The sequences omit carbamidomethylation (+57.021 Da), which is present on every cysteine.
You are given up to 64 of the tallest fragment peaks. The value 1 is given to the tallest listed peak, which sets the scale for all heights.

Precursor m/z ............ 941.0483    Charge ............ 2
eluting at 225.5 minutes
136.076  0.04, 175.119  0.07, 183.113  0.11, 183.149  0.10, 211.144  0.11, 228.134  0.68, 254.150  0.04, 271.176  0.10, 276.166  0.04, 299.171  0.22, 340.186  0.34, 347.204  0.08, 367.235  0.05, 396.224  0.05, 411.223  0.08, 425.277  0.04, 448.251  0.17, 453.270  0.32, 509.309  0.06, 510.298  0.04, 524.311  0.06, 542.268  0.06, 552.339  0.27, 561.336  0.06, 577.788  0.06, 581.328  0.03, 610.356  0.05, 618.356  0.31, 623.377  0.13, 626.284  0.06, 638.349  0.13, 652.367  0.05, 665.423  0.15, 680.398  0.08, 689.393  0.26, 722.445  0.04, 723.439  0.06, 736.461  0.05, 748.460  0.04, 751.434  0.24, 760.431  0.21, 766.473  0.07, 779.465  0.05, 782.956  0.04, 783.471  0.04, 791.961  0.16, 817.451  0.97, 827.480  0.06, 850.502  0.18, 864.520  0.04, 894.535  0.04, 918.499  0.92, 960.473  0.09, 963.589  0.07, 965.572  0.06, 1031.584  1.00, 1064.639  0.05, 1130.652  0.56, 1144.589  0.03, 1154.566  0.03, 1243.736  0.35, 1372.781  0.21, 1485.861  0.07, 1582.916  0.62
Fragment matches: 175.119: y1 +R; 276.166: y2 +T; 347.204: y3 +A; 448.251: y4 +T; 561.336: y5 +L; 618.356: y6 +G; 689.393: y7 +A; 760.431: y8 +A; 817.451: y9 +G; 918.499: y10 +T; 1031.584: y11 +L; 1130.652: y12 +V; 1243.736: y13 +L; 1372.781: y14 +E; 1485.861: y15 +L; 1582.916: y16 +P; 791.961: y16++; 827.480: y17++ +A; 228.134: b3 +GAV; 299.171: b4 +A; 396.224: b5 +P; 509.309: b6 +L; 638.349: b7 +E; 751.434: b8 +L; 850.502: b9 +V; 963.589: b10 +L; 1064.639: b11 +T; 782.956: y16-H2O++; 271.176: a4; 610.356: a7; 723.439: a8; 183.149: int PL-CO; 211.144: int PL; 340.186: int PLE; 411.223: int APLE; 453.270: int PLEL; 552.339: int PLELV; 665.423: int PLELVL
Potential peptides:
- GAVAPLELVLTGAAGLTATR, probability 0.99
PTMs: none
Error: +4.7 ppm
Intensity explained: 87%
Cleavages seen: 17 of 19
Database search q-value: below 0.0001
Observed mass: 1880.082 Da
Stretches of unproven order: G1-V3

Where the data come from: Digestion was done with trypsin. Fragmentation: HCD; instrument: Q Exactive.